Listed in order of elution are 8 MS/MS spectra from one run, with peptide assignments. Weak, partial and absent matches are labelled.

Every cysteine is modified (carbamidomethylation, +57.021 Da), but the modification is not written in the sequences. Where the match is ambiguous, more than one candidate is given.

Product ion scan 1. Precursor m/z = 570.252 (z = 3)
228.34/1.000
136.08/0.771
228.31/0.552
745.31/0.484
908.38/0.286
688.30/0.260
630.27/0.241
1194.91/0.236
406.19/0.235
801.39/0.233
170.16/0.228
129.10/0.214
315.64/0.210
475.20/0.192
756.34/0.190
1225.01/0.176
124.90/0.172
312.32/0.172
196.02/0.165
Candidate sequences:
1. KGDGNDTLYDSHGSDK (prob. 0.90)
Chemical formula: C69H105N21O30
Measured neutral mass: 1707.734 Da
Residues whose order the peaks leave open: K1-T7, S11-H12, G13-K16
Ion assignments:
mz,ion
129.10,y1-H2O
136.08,immonium Y
315.64,y6^2
406.19,y4
688.30,b7
745.31,y7
908.38,y8

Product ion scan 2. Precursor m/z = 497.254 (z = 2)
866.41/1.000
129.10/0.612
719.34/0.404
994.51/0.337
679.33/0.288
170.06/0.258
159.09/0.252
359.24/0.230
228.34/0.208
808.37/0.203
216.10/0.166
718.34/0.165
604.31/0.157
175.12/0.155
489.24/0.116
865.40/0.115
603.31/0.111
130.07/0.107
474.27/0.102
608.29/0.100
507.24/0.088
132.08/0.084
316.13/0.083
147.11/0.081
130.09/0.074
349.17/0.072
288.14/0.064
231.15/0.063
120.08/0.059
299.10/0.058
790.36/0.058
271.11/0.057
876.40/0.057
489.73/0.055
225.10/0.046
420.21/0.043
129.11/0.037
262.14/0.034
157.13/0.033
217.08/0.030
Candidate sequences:
1. KFDEDAIR (prob. 0.90)
Chemical formula: C43H68N12O15
Source protein: Outer membrane protein beta-barrel domain-containing protein (NCTC10529_01693, A0AAX2J7N4)
Residues: 65-72
Measured neutral mass: 992.493 Da
Residues whose order the peaks leave open: A6-I7
Ion assignments:
mz,ion
120.08,immonium F
129.11,immonium R
175.12,y1
359.24,y3
474.27,y4
603.31,y5
718.34,y6
865.40,y7

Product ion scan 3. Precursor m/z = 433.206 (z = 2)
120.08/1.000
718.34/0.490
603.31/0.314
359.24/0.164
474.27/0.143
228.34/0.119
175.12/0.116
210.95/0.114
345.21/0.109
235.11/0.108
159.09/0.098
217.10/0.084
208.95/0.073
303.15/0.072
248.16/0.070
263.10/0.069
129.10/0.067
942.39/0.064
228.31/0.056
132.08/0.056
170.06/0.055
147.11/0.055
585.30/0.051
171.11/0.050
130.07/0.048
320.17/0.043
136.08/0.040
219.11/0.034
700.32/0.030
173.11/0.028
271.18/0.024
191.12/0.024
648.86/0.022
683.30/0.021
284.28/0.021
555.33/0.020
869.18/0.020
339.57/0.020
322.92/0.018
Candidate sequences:
1. FDEDAIR (prob. 0.99)
Chemical formula: C37H56N10O14
Source protein: Outer membrane protein beta-barrel domain-containing protein (NCTC10529_01693, A0AAX2J7N4)
Residues: 66-72
Measured neutral mass: 864.397 Da
Residues whose order the peaks leave open: A5-I6
Ion assignments:
mz,ion
120.08,immonium F
175.12,y1
235.11,a2
263.10,b2
271.18,y2-NH3
359.24,y3
474.27,y4
585.30,y5-H2O
603.31,y5
700.32,y6-H2O
718.34,y6

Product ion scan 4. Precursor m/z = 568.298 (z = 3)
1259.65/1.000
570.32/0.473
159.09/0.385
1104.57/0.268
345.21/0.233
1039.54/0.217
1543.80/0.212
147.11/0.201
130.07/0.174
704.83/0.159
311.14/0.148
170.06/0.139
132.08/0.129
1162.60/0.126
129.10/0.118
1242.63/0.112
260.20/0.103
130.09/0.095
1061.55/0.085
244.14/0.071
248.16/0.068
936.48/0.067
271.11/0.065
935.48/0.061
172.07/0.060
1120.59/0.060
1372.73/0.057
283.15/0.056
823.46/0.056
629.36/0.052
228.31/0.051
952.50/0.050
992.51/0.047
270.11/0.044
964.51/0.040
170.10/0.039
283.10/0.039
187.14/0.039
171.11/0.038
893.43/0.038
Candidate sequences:
1. ITDTAVPAPHVYGAYK (prob. 0.60)
2. YENKHLSRADTQIK (prob. 0.10)
Another sequence also explains some of the peaks.
Measured neutral mass: 1701.872 Da
Ion assignments, taking the likeliest candidate:
mz,ion
129.10,y1-H2O
130.09,y1-NH3
147.11,y1
187.14,a2

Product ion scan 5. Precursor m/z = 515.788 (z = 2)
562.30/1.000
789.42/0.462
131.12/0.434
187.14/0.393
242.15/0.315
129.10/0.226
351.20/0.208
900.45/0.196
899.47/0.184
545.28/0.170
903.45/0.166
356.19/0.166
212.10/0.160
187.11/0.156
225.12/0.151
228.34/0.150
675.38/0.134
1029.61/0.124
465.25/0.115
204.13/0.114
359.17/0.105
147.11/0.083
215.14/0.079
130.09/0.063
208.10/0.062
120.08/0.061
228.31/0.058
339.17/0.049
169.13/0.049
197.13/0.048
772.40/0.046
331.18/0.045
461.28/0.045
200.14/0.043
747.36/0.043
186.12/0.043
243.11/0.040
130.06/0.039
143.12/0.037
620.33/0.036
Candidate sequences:
1. LQNLPNFGK (prob. 0.99)
Chemical formula: C47H75N13O13
Measured neutral mass: 1029.561 Da
Residues whose order the peaks leave open: L1-Q2
Ion assignments:
mz,ion
120.08,immonium F
129.10,y1-H2O
130.09,y1-NH3
147.11,y1
186.12,y2-H2O
187.11,y2-NH3
204.13,y2
212.10,internal-PN
225.12,b2-NH3
242.15,b2
243.11,internal-QN
339.17,b3-NH3
351.20,y3
356.19,b3
359.17,internal-PNF
465.25,y4
545.28,y5-NH3
562.30,y5
675.38,y6
772.40,y7-NH3
789.42,y7
900.45,y8-NH3

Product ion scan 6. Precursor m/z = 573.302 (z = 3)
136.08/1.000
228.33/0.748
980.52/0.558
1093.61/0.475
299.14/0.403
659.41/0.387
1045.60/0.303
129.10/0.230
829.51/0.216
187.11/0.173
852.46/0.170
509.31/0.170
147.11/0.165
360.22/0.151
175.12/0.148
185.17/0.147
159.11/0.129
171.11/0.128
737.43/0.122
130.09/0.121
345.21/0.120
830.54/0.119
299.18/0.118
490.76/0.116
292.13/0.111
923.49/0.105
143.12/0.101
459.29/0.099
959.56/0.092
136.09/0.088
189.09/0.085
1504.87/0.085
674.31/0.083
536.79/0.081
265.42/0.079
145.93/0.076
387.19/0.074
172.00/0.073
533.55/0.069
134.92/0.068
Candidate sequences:
1. YYQAVIGADYALSKR (prob. 0.90)
Chemical formula: C79H120N20O23
Source protein: Porin (porB_2, A0AAX2J0L4)
Residues: 285-299
Measured neutral mass: 1716.884 Da
Residues whose order the peaks leave open: Y1-V5, Y10-K14
Ion assignments:
mz,ion
136.08,immonium Y
175.12,y1
299.14,a2
490.76,y9^2
737.43,y6
852.46,y7
923.49,y8
980.52,y9
1093.61,y10

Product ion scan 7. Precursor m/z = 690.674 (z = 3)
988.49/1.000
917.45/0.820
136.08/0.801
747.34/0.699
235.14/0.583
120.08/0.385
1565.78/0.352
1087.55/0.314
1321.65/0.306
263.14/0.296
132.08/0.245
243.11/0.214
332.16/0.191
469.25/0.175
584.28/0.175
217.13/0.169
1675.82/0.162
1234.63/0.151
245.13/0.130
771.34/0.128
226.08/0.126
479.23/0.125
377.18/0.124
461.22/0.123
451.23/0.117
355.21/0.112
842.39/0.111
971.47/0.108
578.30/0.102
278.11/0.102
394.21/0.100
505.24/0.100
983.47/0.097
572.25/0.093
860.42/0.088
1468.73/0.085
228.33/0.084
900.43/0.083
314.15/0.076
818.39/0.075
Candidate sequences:
1. VYNQPFSFVAGIYDNHAK (prob. 0.99)
Chemical formula: C97H136N24O27
Source protein: Factor H binding protein-like C-terminal domain-containing protein (NCTC10529_01327, A0AAX2J5H2)
Residues: 180-197
Measured neutral mass: 2069.000 Da
Residues whose order the peaks leave open: V1-Y2, H16-K18
Ion assignments:
mz,ion
120.08,immonium F
136.08,immonium Y
235.14,a2
243.11,internal-NQ
245.13,b2-H2O
263.14,b2
278.11,internal-YN
314.15,internal-PFS-H2O
332.16,internal-PFS
355.21,y3
377.18,b3
469.25,y4
479.23,internal-PFSF
505.24,b4
578.30,internal-PFSFV
584.28,y5
747.34,y6
818.39,b7-H2O
860.42,y7
900.43,y8-NH3
917.45,y8
971.47,y9-NH3
983.47,b8
988.49,y9
1087.55,y10
1234.63,y11
1321.65,y12
1468.73,y13
1565.78,y14
1675.82,y15-H2O

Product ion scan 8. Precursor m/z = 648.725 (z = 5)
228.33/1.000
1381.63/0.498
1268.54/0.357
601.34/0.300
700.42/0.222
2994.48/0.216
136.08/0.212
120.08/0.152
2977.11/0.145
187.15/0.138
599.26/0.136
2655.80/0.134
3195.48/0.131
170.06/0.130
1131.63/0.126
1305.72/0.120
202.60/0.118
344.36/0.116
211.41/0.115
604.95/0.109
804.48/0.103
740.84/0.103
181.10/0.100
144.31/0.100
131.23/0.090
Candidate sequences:
1. HAPNYDHAYQAIVQAGYEQGNVLVGVAAQR (prob. 0.60)
Measured neutral mass: 3238.589 Da
Ion assignments:
mz,ion
136.08,immonium Y
599.26,b10^2
601.34,y6
700.42,y7
740.84,b13^2
1268.54,b11
1381.63,b12

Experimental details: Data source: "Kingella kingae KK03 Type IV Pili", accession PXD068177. Derived from Kingella kingae PYKK081. Experimental condition: strain: KK03; genotype: wild type; material: purified type IV pili; medium: chocolate agar. Digestion enzyme: trypsin. Recorded on Orbitrap Exploris 480.